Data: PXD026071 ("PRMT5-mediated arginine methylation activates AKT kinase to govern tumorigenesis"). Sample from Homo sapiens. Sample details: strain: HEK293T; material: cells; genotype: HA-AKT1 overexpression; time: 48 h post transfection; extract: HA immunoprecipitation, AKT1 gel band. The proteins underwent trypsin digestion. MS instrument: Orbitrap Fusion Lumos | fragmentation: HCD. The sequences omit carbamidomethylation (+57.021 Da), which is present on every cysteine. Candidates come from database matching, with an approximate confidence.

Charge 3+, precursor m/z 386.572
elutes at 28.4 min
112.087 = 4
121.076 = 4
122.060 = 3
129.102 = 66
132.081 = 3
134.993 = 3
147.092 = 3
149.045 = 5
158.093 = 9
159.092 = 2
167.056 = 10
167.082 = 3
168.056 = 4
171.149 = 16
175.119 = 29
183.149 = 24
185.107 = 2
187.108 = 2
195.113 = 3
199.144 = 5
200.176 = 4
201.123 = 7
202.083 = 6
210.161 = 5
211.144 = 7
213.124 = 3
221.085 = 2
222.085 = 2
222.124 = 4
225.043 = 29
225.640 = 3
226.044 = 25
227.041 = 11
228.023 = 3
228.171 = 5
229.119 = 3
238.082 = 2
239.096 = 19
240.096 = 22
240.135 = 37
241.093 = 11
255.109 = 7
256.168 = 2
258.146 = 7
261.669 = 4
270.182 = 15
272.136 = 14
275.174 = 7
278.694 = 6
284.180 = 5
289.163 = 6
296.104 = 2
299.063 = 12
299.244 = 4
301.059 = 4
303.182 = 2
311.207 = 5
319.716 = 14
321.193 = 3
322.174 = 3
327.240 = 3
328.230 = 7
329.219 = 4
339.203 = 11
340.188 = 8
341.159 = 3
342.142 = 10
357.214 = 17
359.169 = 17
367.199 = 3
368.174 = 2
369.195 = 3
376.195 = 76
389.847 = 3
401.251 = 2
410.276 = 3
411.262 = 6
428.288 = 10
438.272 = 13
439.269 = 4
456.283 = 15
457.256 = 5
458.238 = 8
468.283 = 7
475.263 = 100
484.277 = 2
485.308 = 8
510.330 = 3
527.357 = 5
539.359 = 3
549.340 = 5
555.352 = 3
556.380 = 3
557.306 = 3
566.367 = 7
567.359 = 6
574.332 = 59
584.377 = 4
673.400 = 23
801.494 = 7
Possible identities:
1. KVEKVVVSNR, probability 99%
Monoisotopic mass: 1156.6928 Da
Backbone bonds with an ion: 8 of 9
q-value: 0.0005
Protein: Heat shock protein HSP 90-alpha (HSP90AA1, P07900)
Position in protein: 582-591
Measured neutral mass: 1156.694 Da
Order taken from the database: K1-V2
Fragment annotation: 175.119 [y1 +R]; 289.163 [y2 +N]; 376.195 [y3 +S]; 475.263 [y4 +V]; 574.332 [y5 +V]; 673.400 [y6 +V]; 801.494 [y7 +K]; 401.251 [y7 2+]; 228.171 [b2 +KV]; 357.214 [b3 +E]; 485.308 [b4 +K]; 584.377 [b5 +V]; 158.093 [y1-NH3]; 272.136 [y2-NH3]; 359.169 [y3-NH3]; 457.256 [y4-H2O]; 458.238 [y4-NH3]; 557.306 [y5-NH3]; 210.161 [b2-H2O]; 211.144 [b2-NH3]; 339.203 [b3-H2O]; 340.188 [b3-NH3]; 468.283 [b4-NH3]; 566.367 [b5-H2O]; 284.180 [b5-NH3 2+]; 200.176 [a2]; 329.219 [a3]; 556.380 [a5]; 171.149 [int. VV-CO]; 187.108 [int. VS]; 199.144 [int. VV]; 201.123 [int. VE-CO]; 202.083 [int. SN]; 229.119 [int. VE]; 240.135 [int. EK-H2O]; 258.146 [int. EK]; 327.240 [int. KVV]; 456.283 [int. VEKV]; 112.087 [imm(R-NH3)]